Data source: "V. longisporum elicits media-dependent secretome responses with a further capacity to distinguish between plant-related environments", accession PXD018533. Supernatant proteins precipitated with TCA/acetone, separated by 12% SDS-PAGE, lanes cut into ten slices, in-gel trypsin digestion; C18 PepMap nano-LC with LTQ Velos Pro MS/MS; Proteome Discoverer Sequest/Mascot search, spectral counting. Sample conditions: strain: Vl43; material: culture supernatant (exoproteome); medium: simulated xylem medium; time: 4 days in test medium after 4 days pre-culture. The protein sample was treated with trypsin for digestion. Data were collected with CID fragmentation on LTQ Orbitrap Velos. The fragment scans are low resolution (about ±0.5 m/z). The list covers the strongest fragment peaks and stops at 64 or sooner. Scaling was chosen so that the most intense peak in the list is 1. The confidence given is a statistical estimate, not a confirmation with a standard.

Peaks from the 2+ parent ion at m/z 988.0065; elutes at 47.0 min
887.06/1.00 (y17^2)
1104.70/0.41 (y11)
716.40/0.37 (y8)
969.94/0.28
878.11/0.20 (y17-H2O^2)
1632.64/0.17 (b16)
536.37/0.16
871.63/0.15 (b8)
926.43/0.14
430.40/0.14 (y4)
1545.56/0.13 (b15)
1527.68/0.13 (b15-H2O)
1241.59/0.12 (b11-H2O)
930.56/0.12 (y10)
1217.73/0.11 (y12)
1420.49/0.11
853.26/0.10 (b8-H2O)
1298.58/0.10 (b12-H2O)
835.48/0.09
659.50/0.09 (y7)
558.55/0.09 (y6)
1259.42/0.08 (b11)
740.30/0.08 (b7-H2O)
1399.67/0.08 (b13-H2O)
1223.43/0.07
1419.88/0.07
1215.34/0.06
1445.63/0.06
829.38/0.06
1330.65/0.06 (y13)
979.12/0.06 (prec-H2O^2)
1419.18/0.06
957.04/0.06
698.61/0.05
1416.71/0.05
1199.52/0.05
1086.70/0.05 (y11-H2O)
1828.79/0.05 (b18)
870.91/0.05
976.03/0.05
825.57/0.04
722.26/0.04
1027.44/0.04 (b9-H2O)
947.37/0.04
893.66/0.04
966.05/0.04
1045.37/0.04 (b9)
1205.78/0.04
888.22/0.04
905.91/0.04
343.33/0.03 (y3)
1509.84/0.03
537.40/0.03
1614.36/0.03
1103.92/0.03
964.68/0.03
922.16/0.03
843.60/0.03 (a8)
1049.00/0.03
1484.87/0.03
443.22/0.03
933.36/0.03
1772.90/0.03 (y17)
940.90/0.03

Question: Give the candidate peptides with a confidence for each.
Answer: TTPETDLIC[+71.0371]TLGTGASPVK 90%

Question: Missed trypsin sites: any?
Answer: The peptide contains none.

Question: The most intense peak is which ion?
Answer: The peak at m/z 887.06 is assigned to y17^2, which represents the last 17 residues (PETDLICTLGTGASPVK), charge 2+.

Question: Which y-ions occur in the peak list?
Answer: y3, y4, y6, y7, y8, y10, y11, y12, y13 and y17.

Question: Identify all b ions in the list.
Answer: b8, b9, b11, b15, b16 and b18.